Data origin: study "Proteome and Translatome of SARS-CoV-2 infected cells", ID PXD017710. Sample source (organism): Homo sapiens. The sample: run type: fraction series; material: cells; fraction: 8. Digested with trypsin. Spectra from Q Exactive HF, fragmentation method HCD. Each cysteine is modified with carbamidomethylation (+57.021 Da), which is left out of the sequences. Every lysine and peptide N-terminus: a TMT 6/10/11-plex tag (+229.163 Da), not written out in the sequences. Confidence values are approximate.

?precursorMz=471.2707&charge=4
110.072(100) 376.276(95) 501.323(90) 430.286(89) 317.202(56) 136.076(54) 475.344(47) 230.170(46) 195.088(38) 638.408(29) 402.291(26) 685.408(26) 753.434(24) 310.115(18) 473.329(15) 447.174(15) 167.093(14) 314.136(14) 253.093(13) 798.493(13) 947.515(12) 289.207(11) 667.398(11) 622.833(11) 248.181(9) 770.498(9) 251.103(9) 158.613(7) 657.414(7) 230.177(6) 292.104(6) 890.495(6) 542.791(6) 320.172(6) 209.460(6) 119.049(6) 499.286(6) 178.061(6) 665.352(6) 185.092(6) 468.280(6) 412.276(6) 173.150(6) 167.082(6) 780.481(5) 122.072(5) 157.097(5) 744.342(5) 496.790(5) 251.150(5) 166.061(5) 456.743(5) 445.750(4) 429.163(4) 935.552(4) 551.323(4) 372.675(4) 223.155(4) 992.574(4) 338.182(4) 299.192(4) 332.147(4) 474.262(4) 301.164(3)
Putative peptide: SLAPSIHGHDYVK (secure)
Calculated monoisotopic mass: 1881.0514 Da | Error: +1.2 ppm | Explained intensity: 88% | Backbone bonds with an ion: 11 of 12 | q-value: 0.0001 | From protein: DNA replication licensing factor MCM3 (MCM3, P25205) | Location: 302-314 | Protein's organism: Homo sapiens | Precursor neutral mass: 1881.054 Da | Residues the ladder does not order: P4-S5
Identified fragments: 110.072 [imm. H], 136.076 [imm. Y], 157.097 [int. PS-28], 167.082 [int. PS-18], 167.093 [int. HG-28], 185.092 [int. PS], 195.088 [int. HG], 223.155 [int. IH-28], 230.170 [intact tag], 251.150 [int. IH], 253.093 [int. HD], 289.207 [a1], 310.115 [int. GHD], 317.202 [b1], 320.172 [int. SIH-18], 332.147 [int. HGH], 338.182 [int. SIH], 376.276 [y1], 402.291 [a2], 412.276 [b2-18], 430.286 [b2], 445.750 [y5(2+)], 447.174 [int. HGHD], 468.280 [b7(2+)], 473.329 [a3], 474.262 [y6(2+)], 475.344 [y2], 496.790 [b8(2+)], 501.323 [b3], 542.791 [y7(2+)], 622.833 [b10(2+)], 638.408 [y3], 657.414 [a5], 667.398 [b5-18], 685.408 [b5], 753.434 [y4], 770.498 [a6], 780.481 [b6-18], 798.493 [b6], 890.495 [y5], 935.552 [b7], 947.515 [y6], 992.574 [b8]